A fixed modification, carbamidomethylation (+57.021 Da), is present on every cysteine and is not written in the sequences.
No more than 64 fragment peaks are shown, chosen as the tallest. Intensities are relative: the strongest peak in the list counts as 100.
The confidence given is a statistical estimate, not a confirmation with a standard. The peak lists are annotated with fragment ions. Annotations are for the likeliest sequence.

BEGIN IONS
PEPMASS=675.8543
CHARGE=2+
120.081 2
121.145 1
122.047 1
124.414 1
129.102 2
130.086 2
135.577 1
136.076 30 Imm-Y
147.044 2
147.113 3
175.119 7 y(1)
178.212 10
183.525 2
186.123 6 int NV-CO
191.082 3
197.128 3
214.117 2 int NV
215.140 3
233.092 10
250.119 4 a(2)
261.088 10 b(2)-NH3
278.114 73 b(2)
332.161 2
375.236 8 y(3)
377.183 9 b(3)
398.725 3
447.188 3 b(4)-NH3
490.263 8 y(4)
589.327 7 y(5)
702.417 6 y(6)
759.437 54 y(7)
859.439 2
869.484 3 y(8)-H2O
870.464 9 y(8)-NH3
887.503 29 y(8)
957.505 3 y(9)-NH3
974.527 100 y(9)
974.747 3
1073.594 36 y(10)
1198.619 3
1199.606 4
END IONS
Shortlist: {"YNVSQGLVDTVR": "very high"}
Modifications: none
Formula: C58H95N17O20
Cleavages seen: 9 of 11
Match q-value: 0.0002
Protein: Probable ATP-dependent RNA helicase DDX52 (LOC113501635, A0A7E5WD11)
Measured neutral mass: 1349.694 Da

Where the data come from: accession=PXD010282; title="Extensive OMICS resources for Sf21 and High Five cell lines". The study covers Spodoptera frugiperda and Trichoplusia ni. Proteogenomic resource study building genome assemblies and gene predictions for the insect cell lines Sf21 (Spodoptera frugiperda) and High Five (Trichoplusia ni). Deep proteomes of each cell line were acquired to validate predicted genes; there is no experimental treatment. Experimental condition: strain: High Five; material: cells; extract: tryptic peptides, high pH reversed-phase prefractionated; method: MaxQuant Andromeda peak list, HCD FTMS. Digestion was done with trypsin. Note that fragments of known charge are reported as if singly charged.